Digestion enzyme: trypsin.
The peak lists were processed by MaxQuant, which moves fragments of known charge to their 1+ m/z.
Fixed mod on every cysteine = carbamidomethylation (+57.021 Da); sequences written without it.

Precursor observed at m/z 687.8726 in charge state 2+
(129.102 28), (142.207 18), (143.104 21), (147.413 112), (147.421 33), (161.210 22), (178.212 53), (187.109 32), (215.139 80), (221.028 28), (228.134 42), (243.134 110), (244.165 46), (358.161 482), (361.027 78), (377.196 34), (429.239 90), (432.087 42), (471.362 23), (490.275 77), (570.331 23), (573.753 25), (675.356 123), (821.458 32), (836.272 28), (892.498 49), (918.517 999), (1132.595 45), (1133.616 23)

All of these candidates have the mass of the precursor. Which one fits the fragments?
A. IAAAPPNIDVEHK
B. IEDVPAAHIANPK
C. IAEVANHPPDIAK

Option B: IEDVPAAHIANPK. Tally of matched b and y ions: 0 for A, 7 for B and 0 for C.

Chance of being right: 99%
Ion assignments:
244.165  y2
429.239  y4
821.458  y8
918.517  y9
1132.595  y11
243.134  b2
358.161  b3
129.102  y1-H2O
215.139  a2
490.275  internal PAAHI